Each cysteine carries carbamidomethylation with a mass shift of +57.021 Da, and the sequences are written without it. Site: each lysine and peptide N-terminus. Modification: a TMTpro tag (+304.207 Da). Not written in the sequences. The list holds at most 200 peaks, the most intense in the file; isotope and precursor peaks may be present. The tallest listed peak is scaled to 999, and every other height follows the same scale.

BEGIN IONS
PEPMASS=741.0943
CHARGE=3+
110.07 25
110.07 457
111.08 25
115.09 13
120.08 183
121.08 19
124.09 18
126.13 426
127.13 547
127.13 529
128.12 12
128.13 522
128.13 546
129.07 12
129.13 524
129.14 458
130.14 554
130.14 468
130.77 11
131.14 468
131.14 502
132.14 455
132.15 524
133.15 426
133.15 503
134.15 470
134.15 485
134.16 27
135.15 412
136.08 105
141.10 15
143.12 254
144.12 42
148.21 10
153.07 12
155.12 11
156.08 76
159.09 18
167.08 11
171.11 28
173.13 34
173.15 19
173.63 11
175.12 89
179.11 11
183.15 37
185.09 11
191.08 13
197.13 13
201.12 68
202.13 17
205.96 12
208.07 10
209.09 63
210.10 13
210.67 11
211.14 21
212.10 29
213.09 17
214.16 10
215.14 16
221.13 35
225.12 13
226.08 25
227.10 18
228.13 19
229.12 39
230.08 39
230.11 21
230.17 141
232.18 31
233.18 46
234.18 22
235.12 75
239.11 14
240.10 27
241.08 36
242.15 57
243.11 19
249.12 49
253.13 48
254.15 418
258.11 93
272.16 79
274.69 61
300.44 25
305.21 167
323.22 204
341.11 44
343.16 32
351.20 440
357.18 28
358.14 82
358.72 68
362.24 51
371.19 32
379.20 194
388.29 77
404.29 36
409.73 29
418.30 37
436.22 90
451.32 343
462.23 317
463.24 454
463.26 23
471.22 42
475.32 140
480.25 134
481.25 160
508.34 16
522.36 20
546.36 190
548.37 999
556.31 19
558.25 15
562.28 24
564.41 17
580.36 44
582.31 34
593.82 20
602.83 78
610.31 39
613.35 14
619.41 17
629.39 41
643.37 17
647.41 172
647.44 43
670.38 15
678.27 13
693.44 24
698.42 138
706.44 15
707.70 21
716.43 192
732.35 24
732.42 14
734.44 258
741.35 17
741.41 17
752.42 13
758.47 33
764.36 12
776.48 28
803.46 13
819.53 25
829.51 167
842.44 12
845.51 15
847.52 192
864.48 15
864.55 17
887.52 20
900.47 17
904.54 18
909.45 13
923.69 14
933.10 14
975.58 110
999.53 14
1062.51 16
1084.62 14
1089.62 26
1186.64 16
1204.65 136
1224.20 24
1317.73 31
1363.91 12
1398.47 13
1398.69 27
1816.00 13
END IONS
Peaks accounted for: y(1) at 451.32; y(2) at 548.37; y(2)²⁺ at 274.69; y(3) at 647.44; y(4) at 776.48; y(5) at 904.54; b(1) at 362.24; b(2) at 475.32; b(3) at 546.36; b(4) at 647.41; b(5) at 734.44; b(6) at 847.52; b(7) at 975.58; b(8) at 1089.62; b(9) at 1204.65; b(10) at 1317.73; y(4)-H2O at 758.47; y(5)-NH3 at 887.52; b(4)-H2O at 629.39; b(5)-H2O at 716.43; b(6)-H2O at 829.51; b(9)-H2O at 1186.64; a(4) at 619.41; a(5) at 706.44; a(6) at 819.53; int NDL at 343.16; int DLQ at 357.18; int QND at 358.14; int LQE at 371.19; int LQND at 471.22; intact tag at 305.21; reporter ion at 126.13; reporter ion at 127.13; reporter ion at 127.13; reporter ion at 128.12; reporter ion at 128.13; reporter ion at 128.13; reporter ion at 129.13; reporter ion at 129.14; reporter ion at 130.14; reporter ion at 130.14; reporter ion at 131.14; reporter ion at 131.14; reporter ion at 132.14; reporter ion at 132.15; reporter ion at 133.15; reporter ion at 133.15; reporter ion at 134.15; reporter ion at 134.15; reporter ion at 134.16; reporter ion at 135.15
Matches:
#1 GLATSLQNDLQEVPK - very strong
Share of listed intensity explained: 66% | Cleavages seen: 14 of 14 | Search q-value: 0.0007 | Protein match: Spartin (SPART, Q8N0X7) | Location: 98-112 | Measured neutral mass: 2220.261 Da | Residues whose order the peaks leave open: none

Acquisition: Sample origin: Homo sapiens. Proteolysis: trypsin. Note that the instrument was Q Exactive HF-X. Note that fragments of known charge are reported as if singly charged.